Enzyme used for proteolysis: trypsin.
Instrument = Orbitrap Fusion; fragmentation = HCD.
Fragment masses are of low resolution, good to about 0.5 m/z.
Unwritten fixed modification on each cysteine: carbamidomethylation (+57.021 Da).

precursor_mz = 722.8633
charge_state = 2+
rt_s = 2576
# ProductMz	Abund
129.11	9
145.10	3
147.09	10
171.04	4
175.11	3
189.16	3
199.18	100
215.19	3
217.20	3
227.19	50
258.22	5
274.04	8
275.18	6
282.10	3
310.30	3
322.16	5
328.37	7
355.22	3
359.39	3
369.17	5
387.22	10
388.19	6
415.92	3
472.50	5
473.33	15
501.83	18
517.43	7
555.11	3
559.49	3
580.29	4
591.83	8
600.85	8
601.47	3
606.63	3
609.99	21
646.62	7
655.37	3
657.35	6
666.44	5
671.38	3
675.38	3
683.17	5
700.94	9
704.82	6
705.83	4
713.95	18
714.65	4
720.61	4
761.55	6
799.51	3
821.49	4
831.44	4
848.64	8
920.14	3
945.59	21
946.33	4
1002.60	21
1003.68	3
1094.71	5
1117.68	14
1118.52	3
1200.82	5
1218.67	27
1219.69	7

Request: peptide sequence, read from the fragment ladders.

Precursor m/z 722.8633, charge 2+, neutral mass 1443.712 Da.

The y ions, taken from the C-terminus, build up from water plus a proton (19.018):
y1 147.09: +128.07 = K/Q
y? 517.43: +370.34 = a gap, left open
y? 646.62: +129.19 = E
y? 761.55: +114.93 = D
y? 848.64: +87.09 = S
y? 945.59: +96.95 = P
y? 1002.60: +57.01 = G
y? 1117.68: +115.08 = D
y? 1218.67: +100.99 = T
The whole peptide (MH+) lies 226.05 above the last y ion, matching a gap that may be E + P, or L/I + L/I (this step gives no order)

b-ion ladder, read starting at the N-terminus, from a single proton (1.007):
b2 227.19: +226.18 = a gap that may be E + P, or L/I + L/I (this step gives no order)
b3 328.37: +101.18 = T
b? 799.51: +471.14 = a gap, left open

Result: [226.18 Da]TDGPSDE[370.34 Da](K/Q), incomplete where a mass is shown.

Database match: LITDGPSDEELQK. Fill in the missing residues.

226.18 = LI (calculated 226.168)
370.34 = ELQ (calculated 370.185)
Its calculated mass is 1443.709 Da, and the precursor gives 1443.712.

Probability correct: 99%
Marked peaks: 129.11 y1-H2O, 147.09 y1, 199.18 a2, 227.19 b2, 258.22 y2-NH3, 310.30 b3-H2O, 328.37 b3, 472.50 a5, 473.33 y8^2, 501.83 y9^2, 517.43 y4, 559.49 y10^2, 600.85 y11-H2O^2, 609.99 y11^2, 646.62 y5, 713.95 prec-H2O^2, 761.55 y6, 799.51 b8, 831.44 y7-NH3, 848.64 y7, 945.59 y8, 1002.60 y9, 1003.68 y9 isotope, 1117.68 y10, 1118.52 y10 isotope, 1218.67 y11, 1219.69 y11 isotope